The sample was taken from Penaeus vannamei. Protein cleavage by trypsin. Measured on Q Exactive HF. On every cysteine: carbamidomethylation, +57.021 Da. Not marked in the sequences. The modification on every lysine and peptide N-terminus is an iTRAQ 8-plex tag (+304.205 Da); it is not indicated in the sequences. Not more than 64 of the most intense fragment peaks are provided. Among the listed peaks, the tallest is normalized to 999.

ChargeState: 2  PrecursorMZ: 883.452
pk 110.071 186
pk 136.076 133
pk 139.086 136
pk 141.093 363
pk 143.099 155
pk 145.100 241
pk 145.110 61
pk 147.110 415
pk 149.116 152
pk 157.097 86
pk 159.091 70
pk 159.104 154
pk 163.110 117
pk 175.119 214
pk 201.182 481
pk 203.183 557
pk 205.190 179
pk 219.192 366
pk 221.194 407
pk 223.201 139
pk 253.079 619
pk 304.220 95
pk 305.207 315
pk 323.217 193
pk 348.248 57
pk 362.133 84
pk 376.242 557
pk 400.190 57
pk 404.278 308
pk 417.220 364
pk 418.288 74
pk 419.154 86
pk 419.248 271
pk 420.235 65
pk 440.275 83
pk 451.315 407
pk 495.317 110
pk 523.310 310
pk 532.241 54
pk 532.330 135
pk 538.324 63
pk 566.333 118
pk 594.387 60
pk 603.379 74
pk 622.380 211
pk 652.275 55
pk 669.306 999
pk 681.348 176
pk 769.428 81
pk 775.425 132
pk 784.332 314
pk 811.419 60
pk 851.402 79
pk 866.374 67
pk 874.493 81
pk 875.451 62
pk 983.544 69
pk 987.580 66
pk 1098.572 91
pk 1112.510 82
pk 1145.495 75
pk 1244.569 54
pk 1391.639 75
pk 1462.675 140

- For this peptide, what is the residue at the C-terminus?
  It is arginine (R).

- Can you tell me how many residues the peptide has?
  12 amino acid residues.

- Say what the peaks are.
  175.119 -> y1, 417.220 -> y3, 532.241 -> y4, 669.306 -> y5, 376.242 -> b1, 523.310 -> b2, 622.380 -> b3, 983.544 -> b6, 400.190 -> y3-NH3, 652.275 -> y5-NH3, 348.248 -> a1, 495.317 -> a2, 594.387 -> a3, 110.071 -> Imm-H

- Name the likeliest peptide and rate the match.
  AFVFVDNHDNQR, probability 99%

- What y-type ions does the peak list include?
  y1, y3, y4 and y5.

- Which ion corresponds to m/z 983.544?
  The identity of the m/z 983.544 peak is b6: the first 6 residues (AFVFVD), charge 1+.

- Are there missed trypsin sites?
  No site was missed.